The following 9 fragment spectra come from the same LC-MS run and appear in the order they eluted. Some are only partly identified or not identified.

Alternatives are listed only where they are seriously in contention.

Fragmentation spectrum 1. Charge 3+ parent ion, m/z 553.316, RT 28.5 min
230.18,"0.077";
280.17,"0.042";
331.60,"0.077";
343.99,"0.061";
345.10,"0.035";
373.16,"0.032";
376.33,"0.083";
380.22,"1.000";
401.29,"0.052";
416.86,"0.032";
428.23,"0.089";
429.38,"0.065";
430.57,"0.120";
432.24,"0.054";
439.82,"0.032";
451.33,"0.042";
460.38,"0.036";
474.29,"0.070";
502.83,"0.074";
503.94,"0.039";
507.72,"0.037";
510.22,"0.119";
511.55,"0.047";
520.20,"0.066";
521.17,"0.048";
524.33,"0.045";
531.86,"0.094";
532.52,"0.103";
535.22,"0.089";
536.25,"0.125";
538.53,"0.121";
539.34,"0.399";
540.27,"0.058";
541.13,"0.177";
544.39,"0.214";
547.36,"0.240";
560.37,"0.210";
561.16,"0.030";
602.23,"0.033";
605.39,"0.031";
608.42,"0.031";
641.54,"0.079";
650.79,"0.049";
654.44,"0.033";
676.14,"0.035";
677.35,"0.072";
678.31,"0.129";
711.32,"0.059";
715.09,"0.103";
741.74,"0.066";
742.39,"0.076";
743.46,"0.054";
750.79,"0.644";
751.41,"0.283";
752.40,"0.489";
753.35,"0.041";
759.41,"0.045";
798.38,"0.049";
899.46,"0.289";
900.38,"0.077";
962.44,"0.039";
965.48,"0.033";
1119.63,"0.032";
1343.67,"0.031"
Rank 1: (tmt)-K(tmt)GDTSGDYK(tmt)
Assignment confidence: 99%
Molecular formula: C64[13C]12H123N14[15N]3O23 | Share of listed intensity explained: 43%
Annotated peaks: 376.33: y1 | 380.22: b3++ | 430.57: b4++ | 474.29: b5++ | 502.83: b6++ | 507.72: y7++ | 536.25: y8++ | 539.34: y2 | 540.27: y2 M+1 | 547.36: precursor-H2O+++ | 560.37: b7++ | 654.44: y3 | 711.32: y4 | 742.39: b3-NH3 | 759.41: b3 | 798.38: y5 | 899.46: y6 | 900.38: y6 M+1 | 1119.63: b7

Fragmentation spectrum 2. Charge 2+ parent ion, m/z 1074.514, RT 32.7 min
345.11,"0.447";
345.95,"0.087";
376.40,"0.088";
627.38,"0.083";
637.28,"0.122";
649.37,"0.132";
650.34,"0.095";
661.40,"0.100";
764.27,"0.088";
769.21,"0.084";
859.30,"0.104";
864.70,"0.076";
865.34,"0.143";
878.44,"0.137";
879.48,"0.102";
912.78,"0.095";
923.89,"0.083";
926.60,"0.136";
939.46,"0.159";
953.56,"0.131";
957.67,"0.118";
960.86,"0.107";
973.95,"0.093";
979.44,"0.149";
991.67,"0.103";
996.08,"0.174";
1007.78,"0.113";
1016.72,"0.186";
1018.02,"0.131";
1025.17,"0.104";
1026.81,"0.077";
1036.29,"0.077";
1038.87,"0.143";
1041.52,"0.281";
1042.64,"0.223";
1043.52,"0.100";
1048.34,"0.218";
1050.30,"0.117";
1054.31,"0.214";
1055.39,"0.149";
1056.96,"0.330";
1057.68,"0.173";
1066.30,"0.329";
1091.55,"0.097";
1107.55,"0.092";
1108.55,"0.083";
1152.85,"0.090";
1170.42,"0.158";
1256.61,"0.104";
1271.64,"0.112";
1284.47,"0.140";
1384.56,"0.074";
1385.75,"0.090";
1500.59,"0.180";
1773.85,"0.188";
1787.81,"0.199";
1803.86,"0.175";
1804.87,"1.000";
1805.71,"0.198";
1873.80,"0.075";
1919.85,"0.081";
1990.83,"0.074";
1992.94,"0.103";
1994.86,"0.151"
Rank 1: (tmt)-N(deam)YQQNYQNSESGEK(tmt)
Assignment confidence: 95%
Molecular formula: C85[13C]8H140N22[15N]2O34 | Share of listed intensity explained: 24%
Annotated peaks: 345.11: b1 | 376.40: y1 | 649.37: y4 | 764.27: b4 | 865.34: y6 | 878.44: b5 | 979.44: y7 | 1041.52: b6 | 1042.64: b6 M+1 | 1066.30: precursor-NH3++ | 1107.55: y8 | 1384.56: y10 | 1803.86: y13

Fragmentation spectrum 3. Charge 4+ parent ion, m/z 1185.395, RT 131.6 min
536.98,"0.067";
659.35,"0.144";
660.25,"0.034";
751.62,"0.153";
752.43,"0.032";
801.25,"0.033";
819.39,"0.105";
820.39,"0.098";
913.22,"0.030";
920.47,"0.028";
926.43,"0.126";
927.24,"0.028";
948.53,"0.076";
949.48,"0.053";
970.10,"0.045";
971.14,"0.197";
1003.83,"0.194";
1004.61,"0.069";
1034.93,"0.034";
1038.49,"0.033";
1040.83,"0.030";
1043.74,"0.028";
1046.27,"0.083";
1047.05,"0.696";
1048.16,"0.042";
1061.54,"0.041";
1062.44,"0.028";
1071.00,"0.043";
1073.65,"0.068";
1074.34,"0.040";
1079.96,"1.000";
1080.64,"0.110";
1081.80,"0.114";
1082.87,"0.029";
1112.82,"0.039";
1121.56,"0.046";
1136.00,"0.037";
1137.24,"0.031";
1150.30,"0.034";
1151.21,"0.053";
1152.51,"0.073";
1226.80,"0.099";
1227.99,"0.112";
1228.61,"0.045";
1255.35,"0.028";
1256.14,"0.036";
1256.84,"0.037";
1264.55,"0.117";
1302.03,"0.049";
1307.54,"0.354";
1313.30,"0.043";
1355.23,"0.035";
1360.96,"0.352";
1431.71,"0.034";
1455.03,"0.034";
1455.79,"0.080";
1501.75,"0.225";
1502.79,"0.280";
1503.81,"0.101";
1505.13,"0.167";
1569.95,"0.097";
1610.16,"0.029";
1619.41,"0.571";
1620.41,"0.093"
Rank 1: (tmt)-VK(tmt)GDVDVSLPK(tmt)LEGDLTGPSVDVEVPDVELEC(cam)PDAK(tmt) isolated at M+1
Assignment confidence: 90%
Molecular formula: C197[13C]16H350N44[15N]4O69S | Share of listed intensity explained: 56%
Annotated peaks: 536.98: b6++ | 659.35: y4 | 660.25: y4 M+1 | 751.62: y11++ | 819.39: y5 | 948.53: y6 | 949.48: y6 M+1 | 970.10: b12++ | 1003.83: b23+++ | 1047.05: b24+++ | 1061.54: y7 | 1062.44: y7 M+1 | 1079.96: b25+++ | 1227.99: b17++ | 1256.14: b18++ | 1307.54: y22++ | 1501.75: y11 | 1505.13: b23++ | 1619.41: b25++

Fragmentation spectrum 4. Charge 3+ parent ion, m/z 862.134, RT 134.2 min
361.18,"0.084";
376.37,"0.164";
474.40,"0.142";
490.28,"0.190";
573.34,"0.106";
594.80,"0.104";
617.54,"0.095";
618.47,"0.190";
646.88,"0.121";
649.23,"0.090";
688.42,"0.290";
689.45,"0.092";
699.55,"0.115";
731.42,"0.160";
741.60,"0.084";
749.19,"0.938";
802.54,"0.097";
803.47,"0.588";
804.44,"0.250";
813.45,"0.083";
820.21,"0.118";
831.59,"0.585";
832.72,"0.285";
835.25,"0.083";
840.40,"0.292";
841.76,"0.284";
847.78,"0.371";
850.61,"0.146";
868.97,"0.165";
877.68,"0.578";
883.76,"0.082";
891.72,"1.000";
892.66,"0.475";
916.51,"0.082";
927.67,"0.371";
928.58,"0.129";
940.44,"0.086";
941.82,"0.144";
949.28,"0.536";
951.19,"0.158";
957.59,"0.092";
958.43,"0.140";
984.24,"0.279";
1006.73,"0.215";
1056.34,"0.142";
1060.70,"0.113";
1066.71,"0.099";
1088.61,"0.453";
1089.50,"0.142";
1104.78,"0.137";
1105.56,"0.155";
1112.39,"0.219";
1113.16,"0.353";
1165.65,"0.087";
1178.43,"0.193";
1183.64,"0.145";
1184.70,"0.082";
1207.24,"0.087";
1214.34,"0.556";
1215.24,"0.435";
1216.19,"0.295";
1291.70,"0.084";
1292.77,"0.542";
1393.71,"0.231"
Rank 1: (tmt)-MLVDDIGDVTITNDGATILK(tmt) + a sodium ion in place of a proton (+21.982 Da) (site open)
Assignment confidence: 90%
Annotated peaks: 361.18: b1 | 376.37: y1 | 474.40: b2 | 573.34: b3 | 649.23: y10++ | 688.42: b4 | 689.45: b4 M+1 | 699.55: y11++ | 749.19: y12++ | 803.47: b5 | 804.44: b5 M+1 | 831.59: y6 | 832.72: y6 M+1 | 835.25: y14++ | 877.68: b14++ | 891.72: y15++ | 916.51: b6 | 941.82: b16++ | 949.28: y16++ | 1006.73: y17++ | 1056.34: y18++ | 1088.61: b8 | 1089.50: b8 M+1 | 1105.56: b19++ | 1165.65: y9-H2O | 1183.64: y9 | 1184.70: y9 M+1

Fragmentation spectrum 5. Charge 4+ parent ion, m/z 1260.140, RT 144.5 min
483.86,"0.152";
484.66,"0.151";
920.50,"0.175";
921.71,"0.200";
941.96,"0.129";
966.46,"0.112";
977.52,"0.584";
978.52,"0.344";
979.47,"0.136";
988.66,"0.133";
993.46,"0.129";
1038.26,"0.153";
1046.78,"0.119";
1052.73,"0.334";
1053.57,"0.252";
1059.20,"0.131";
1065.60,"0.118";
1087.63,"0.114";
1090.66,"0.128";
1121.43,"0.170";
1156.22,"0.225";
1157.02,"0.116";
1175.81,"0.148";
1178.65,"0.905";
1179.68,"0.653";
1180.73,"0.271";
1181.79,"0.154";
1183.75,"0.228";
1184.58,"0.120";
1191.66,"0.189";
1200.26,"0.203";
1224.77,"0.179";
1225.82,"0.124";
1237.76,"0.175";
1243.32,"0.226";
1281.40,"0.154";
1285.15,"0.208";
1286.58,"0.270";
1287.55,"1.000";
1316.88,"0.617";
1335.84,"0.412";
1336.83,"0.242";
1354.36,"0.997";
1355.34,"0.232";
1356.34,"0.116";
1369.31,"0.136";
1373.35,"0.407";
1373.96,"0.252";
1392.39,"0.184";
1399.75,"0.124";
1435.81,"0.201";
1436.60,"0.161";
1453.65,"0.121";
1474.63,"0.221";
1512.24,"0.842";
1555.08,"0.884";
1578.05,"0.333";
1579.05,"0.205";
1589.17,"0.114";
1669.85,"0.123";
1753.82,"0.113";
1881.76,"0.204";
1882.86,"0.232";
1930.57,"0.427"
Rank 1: (tmt)-HSNALVDVLPPEADSSIMM(ox)LTSDQK(tmt)PDVMYADIGGMDIQK(tmt) isolated at M+2
Assignment confidence: 70%
Not ruled out: (tmt)-HSNALVDVLPPEADSSIM(ox)MLTSDQK(tmt)PDVMYADIGGMDIQK(tmt) isolated at M+2 (prob. 20%)
Annotated peaks, taking the likeliest candidate: 483.86: b7++ | 920.50: y6 | 966.46: b7 | 977.52: y7 | 978.52: y7 M+1 | 1059.20: y24+++ | 1065.60: b8 | 1090.66: y8 | 1156.22: b28+++ | 1178.65: b9 | 1179.68: b9 M+1 | 1183.75: b20++ | 1285.15: y19++ | 1335.84: y20++ | 1392.39: y21++ | 1578.05: b25++ | 1669.85: y13 | 1881.76: y15 | 1882.86: y15 M+1

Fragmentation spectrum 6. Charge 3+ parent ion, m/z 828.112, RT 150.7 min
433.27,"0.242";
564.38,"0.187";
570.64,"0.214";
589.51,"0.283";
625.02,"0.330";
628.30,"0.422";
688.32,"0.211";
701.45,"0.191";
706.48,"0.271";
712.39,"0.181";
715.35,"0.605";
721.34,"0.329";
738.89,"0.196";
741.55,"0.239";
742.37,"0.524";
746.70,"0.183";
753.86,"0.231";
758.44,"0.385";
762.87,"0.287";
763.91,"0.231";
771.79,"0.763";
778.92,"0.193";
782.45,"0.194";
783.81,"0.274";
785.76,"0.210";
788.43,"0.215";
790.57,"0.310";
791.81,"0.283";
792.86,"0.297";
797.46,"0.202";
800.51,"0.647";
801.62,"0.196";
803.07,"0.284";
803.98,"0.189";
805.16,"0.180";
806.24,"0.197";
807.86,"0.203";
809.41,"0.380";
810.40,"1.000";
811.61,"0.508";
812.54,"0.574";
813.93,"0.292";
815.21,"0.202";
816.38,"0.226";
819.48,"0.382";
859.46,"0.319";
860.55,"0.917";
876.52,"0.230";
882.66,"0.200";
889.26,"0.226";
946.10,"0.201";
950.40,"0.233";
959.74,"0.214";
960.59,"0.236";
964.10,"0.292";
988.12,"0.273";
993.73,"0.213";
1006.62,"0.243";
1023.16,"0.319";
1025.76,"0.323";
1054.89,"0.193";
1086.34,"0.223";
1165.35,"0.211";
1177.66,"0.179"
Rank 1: (tmt)-FLSQ(deam)PFQVAEVFTGHMGK(tmt)
Assignment confidence: 90%
Molecular formula: C110[13C]8H178N24[15N]2O30S | Share of listed intensity explained: 22%
Annotated peaks: 433.27: y2 | 564.38: y3 | 625.02: b9++ | 688.32: b4-H2O | 701.45: y4 | 706.48: b4 | 738.89: b11++ | 758.44: y5 | 812.54: b12++ | 859.46: y6 | 882.66: b14-H2O++ | 889.26: y14++ | 950.40: b6 | 1006.62: y7 | 1025.76: b16++ | 1177.66: b8

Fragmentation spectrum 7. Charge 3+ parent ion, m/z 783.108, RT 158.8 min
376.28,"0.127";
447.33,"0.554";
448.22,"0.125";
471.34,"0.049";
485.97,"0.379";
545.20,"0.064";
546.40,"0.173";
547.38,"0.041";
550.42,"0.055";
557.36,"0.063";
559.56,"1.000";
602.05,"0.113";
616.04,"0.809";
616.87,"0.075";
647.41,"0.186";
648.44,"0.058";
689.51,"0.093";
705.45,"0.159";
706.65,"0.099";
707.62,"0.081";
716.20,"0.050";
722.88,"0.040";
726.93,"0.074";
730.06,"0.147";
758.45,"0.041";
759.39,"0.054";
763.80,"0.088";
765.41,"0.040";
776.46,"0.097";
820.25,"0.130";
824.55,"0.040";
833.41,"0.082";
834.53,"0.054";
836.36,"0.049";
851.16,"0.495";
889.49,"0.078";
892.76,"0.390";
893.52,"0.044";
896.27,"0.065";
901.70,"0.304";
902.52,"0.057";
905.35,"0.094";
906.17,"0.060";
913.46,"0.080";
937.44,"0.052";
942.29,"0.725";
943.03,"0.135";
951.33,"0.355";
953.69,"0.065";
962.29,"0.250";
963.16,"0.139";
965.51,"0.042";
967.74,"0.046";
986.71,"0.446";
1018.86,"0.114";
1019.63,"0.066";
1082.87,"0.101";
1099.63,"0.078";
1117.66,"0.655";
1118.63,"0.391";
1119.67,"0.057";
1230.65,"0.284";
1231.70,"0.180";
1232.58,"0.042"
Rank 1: (tmt)-VLDFEHFLPMLQ(deam)TVAK(tmt)
Assignment confidence: 98%
Molecular formula: C105[13C]8H177N21[15N]2O28S | Share of listed intensity explained: 64%
Annotated peaks: 376.28: y1 | 447.33: y2 | 448.22: y2 M+1 | 485.97: b6++ | 546.40: y3 | 547.38: y3 M+1 | 557.36: b3 | 559.56: y8++ | 616.04: y9++ or b8++ | 647.41: y4 | 648.44: y4 M+1 | 689.51: y10++ | 730.06: b10++ | 776.46: y5 | 833.41: b5 | 834.53: b5 M+1 | 851.16: b12++ | 889.49: y6 | 896.27: y13++ | 901.70: b13++ | 951.33: b14++ | 953.69: y14++ | 986.71: b15++ | 1117.66: y8 | 1118.63: y8 M+1 | 1230.65: b8 or y9

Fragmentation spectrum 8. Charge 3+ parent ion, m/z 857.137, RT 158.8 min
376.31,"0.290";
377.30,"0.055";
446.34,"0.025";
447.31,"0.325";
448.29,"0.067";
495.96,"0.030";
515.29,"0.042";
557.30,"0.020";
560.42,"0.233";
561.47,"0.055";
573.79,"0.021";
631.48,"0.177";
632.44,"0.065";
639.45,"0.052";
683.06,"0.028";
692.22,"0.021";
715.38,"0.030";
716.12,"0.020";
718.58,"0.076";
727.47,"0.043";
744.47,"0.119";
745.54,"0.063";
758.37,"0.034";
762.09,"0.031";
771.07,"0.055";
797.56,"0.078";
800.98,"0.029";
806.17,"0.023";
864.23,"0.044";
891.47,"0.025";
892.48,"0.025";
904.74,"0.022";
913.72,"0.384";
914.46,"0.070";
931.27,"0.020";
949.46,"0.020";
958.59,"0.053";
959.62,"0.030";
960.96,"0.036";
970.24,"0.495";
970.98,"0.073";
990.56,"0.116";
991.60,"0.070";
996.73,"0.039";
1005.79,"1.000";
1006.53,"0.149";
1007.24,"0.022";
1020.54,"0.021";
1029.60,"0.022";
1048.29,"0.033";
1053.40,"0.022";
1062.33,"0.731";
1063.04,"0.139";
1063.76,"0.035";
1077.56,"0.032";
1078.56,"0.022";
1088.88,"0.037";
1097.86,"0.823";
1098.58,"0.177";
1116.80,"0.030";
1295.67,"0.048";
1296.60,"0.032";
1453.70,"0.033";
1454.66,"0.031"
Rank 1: (tmt)-N(deam)AVTQFVSSMSASADVLALAK(tmt)
Assignment confidence: 90%
Not ruled out: (tmt)-NAVTQ(deam)FVSSMSASADVLALAK(tmt) (prob. 5%)
Molecular formula: C107[13C]8H191N25[15N]2O36S | Share of listed intensity explained: 79%
Annotated peaks, taking the likeliest candidate: 376.31: y1 | 377.30: y1 M+1 | 447.31: y2 | 448.29: y2 M+1 | 515.29: b3 | 560.42: y3 | 561.47: y3 M+1 | 631.48: y4 | 632.44: y4 M+1 | 744.47: b5 or y5 | 771.07: b13++ | 891.47: b6 | 913.72: y16++ or b16++ | 958.59: y7 | 959.62: y7 M+1 | 960.96: b17-H2O++ | 970.24: b17++ | 990.56: b7 | 991.60: b7 M+1 | 1005.79: b18++ | 1029.60: y8 | 1062.33: b19++ | 1097.86: b20++ | 1098.58: y9-H2O | 1116.80: y9 | 1295.67: b10 | 1296.60: b10 M+1 | 1453.70: b12 | 1454.66: b12 M+1

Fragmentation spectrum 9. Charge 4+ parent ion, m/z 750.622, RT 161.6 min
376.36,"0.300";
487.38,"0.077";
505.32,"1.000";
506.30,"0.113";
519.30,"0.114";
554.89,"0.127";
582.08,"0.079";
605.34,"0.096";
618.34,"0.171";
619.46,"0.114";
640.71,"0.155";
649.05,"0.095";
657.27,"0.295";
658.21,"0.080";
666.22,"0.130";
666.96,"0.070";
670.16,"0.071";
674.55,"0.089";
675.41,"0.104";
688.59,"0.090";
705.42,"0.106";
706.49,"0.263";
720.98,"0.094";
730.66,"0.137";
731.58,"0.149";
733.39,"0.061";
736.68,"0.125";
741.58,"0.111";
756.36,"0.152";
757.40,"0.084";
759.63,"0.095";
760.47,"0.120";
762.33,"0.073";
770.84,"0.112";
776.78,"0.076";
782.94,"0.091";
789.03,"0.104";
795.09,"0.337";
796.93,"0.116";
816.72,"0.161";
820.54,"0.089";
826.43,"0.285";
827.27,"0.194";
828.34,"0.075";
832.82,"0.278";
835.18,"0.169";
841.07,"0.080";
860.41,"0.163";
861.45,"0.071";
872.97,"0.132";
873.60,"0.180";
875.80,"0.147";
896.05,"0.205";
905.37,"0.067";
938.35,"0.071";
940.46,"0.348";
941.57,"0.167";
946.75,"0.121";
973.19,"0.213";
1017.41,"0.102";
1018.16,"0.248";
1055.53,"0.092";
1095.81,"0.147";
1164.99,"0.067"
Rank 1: (tmt)-LC(triox)YVALDFEQEMATAASSSSLEK(tmt)
Assignment confidence: 85%
Molecular formula: C123[13C]8H209N27[15N]2O46S2 | Share of listed intensity explained: 49%
Annotated peaks: 376.36: y1 | 487.38: y2-H2O | 505.32: y2 | 506.30: y2 M+1 | 554.89: y9++ | 605.34: y10++ | 618.34: y3 | 657.27: b3 | 658.21: b3 M+1 | 705.42: y4 | 706.49: y12++ | 756.36: b4 | 757.40: b4 M+1 | 770.84: y13++ | 795.09: b11++ | 835.18: y14++ | 860.41: b12++ | 896.05: b13++ | 940.46: b6 | 941.57: b6 M+1 | 973.19: y16++ or b15-H2O++ | 1017.41: b16++ | 1055.53: b7

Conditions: Taxonomy: Homo sapiens. Sample conditions: fraction: 5. Digestion was done with trypsin. The instrument in this experiment was Orbitrap Fusion Lumos; ions were fragmented by CID. Fragments were measured at unit resolution, so match them within 0.5 m/z.